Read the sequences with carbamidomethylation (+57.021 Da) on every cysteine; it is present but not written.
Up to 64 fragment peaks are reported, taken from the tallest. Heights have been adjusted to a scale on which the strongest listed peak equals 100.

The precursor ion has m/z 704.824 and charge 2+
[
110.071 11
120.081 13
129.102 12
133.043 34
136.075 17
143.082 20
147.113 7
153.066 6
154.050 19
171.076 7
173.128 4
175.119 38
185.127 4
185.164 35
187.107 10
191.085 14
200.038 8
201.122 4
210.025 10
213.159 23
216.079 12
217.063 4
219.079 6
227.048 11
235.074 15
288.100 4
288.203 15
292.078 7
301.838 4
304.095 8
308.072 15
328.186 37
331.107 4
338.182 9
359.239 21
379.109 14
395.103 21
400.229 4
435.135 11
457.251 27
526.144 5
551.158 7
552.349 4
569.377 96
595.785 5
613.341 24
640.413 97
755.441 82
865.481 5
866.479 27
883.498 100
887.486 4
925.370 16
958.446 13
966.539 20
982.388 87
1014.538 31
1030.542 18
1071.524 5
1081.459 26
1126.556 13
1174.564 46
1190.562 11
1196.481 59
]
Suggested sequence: SM(ox)CMQDAPLAIR, probability 80%; else SMCM(ox)QDAPLAIR, probability 20%
Localization is not certain.
Fragment matches (first sequence):
m/z 133.043: immonium C(cam)
m/z 171.076: b2-CH4SO
m/z 175.119: y1
m/z 185.127: internal LA
m/z 217.063: b2-H2O
m/z 235.074: b2
m/z 288.203: y2
m/z 292.078: internal CM
m/z 308.072: internal M(ox)C
m/z 331.107: b3-CH4SO
m/z 359.239: y3
m/z 395.103: b3
m/z 526.144: b4
m/z 552.349: y5-NH3
m/z 569.377: y5
m/z 640.413: y6
m/z 755.441: y7
m/z 865.481: y8-H2O
m/z 866.479: y8-NH3
m/z 883.498: y8
m/z 1014.538: y9
m/z 1174.564: y10

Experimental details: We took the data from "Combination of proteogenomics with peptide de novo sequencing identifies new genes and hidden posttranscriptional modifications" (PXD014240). Species of origin: Sordaria macrospora. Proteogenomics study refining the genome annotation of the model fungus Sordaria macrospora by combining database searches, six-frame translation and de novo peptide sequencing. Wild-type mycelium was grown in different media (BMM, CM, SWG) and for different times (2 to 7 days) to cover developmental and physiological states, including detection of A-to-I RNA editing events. Conditions of this sample: strain: R19027 (wild type); genotype: wild type; genome: PRJNA391581; material: mycelium; time: 7 days; medium: BMM liquid medium; method: trypsin digestion, pH 8. Protease: trypsin.